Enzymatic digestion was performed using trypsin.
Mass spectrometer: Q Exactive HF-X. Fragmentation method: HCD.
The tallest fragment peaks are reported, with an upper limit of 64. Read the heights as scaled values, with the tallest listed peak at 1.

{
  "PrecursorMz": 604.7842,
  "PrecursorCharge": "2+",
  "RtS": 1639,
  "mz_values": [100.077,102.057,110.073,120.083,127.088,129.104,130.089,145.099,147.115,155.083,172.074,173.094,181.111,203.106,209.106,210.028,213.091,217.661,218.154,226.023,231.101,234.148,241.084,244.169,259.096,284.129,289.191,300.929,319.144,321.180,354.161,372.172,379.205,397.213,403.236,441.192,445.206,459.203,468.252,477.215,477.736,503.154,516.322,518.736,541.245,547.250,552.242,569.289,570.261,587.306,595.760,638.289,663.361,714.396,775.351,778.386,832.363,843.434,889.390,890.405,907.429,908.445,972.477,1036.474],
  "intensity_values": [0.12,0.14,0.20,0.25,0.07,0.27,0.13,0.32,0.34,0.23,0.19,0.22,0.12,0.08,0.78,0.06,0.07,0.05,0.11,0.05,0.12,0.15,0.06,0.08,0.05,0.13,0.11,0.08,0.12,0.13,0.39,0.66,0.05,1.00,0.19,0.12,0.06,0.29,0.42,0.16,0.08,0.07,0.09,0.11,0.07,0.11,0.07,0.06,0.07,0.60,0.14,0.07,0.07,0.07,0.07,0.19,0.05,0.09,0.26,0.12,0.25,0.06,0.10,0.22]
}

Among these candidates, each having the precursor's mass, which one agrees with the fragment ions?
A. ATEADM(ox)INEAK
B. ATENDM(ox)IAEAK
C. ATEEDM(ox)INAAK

Option C. Matched b and y ion counts: 6 for A, 6 for B and 11 for C.

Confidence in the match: firm
Fragment ions:
mz,ion
147.115,y1
218.154,y2
289.191,y3
403.236,y4
516.322,y5
663.361,y6
778.386,y7
907.429,y8
1036.474,y9
518.736,y9++
173.094,b2
129.104,y1-H2O
130.089,y1-NH3
843.434,y8-CH4SO
890.405,y8-NH3
972.477,y9-CH4SO
155.083,b2-H2O
284.129,b3-H2O
145.099,a2
102.057,immonium E
Probably mixed in: NGFGGHAMDSSK [z=2] - b2 172.074, y2 234.148, b3 319.144, y3 321.180, y6 638.289, y7 775.351, y9 889.390